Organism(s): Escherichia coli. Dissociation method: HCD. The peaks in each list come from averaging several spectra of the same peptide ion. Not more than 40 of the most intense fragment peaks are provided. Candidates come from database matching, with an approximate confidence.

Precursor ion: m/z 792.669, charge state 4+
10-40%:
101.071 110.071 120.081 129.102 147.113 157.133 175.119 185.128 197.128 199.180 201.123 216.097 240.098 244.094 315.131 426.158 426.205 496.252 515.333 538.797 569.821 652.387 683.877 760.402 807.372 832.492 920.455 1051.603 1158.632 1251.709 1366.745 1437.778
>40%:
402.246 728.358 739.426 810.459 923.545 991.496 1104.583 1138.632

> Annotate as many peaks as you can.
175.119: y1 +R
402.246: y4 +GGL
515.333: y5 +I
652.387: y6 +H
739.426: y7 +S
810.459: y8 +A
923.545: y9 +L
1051.603: y10 +Q
1138.632: y11 +S
569.821: y11^2
1251.709: y12 +L
1366.745: y13 +D
683.877: y13^2
1437.778: y14 +A
807.372: b7
920.455: b8 +L
991.496: b9 +A
496.252: b9^2
1104.583: b10 +I
426.158: b4-NH3
157.133: internal-LA-CO
185.128: internal-LA
201.123: internal-LS
216.097: internal-SQ
244.094: internal-DQ
315.131: internal-ADQ
101.071: immonium Q
110.071: immonium H

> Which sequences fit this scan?
(cm)-NGVNQHVLAILAADQQADLSQLASHIGGLR - very high

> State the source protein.
Multifunctional Ser/Thr-tRNA deacylase ProXp-y (proXp-y, P64483), residues 61 to 90.

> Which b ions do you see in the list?
b7, b8, b9 and b10.

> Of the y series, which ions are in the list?
y1, y4, y5, y6, y7, y8, y9, y10, y11, y12, y13 and y14.

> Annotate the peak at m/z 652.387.
The ion observed at m/z 652.387 is y6. It represents the last 6 residues (HIGGLR), charge 1+.